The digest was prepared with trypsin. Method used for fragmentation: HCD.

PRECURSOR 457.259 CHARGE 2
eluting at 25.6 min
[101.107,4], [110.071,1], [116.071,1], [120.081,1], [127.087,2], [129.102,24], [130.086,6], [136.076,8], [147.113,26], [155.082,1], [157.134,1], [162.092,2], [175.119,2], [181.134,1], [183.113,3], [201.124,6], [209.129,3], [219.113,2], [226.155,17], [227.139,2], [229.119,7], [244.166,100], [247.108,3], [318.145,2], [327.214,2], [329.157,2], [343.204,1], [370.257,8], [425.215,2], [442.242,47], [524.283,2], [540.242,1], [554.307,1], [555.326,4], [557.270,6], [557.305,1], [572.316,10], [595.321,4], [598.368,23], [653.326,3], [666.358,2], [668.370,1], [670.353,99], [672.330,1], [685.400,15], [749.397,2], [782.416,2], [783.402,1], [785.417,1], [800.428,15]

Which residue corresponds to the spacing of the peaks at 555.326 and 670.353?
The interval measures 115.027 and matches aspartate (D), residue mass 115.027.

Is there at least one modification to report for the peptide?
The answer is no.

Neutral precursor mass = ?
Neutral mass: 912.503 Da; formula: (m/z − 1.00728) × 2.

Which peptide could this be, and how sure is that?
LDIGRDPK
Posterior probability: 99%
Also possible: n/a

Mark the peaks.
  101.107 imm. K
  129.102 y1-H2O
  130.086 y1-NH3
  147.113 y1
  201.124 a2
  226.155 y2-H2O
  227.139 y2-NH3
  229.119 b2
  244.166 y2
  327.214 int(IGR)
  329.157 int(GRD)
  343.204 y6^2
  442.242 int(DIGR)
  554.307 y5-H2O
  555.326 b5
  572.316 y5
  653.326 b6-NH3
  668.370 y6-NH3
  670.353 b6
  685.400 y6
  749.397 b7-H2O
  782.416 y7-H2O
  783.402 y7-NH3
  800.428 y7

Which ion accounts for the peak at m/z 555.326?
The signal at m/z 555.326 corresponds to b5, namely the first 5 residues (LDIGR), charge 1+.

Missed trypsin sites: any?
1 skipped, after R5.